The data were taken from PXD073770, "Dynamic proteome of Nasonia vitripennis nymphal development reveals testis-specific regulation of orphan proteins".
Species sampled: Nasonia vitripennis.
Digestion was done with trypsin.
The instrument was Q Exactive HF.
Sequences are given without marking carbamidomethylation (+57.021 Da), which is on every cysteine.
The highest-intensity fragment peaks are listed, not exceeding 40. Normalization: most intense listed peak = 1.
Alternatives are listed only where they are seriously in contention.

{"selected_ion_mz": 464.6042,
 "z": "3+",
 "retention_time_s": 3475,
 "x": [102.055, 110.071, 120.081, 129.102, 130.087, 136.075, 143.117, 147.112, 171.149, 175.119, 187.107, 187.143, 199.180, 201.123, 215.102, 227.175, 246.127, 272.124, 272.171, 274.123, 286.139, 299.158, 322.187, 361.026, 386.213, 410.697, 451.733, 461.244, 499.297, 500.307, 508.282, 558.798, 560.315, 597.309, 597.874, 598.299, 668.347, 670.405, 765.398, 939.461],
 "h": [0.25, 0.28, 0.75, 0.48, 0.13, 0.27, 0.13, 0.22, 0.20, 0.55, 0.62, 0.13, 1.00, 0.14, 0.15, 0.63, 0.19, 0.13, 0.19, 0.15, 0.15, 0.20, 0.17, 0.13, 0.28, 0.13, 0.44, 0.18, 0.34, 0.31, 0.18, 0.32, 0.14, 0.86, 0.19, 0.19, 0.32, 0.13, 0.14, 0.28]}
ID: LLILGDVAPTSHR [0.90]
Elemental formula: C62H106N18O18; Mass error: -1.8 ppm; Share of listed intensity explained: 38%; Neutral mass: 1390.791 Da
Marked peaks: 110.071 = immonium H, 175.119 = y1, 199.180 = a2, 227.175 = b2, 272.124 = internal GDV, 286.139 = internal LGD, 299.158 = y5^2+, 597.309 = y5, 668.347 = y6, 939.461 = y9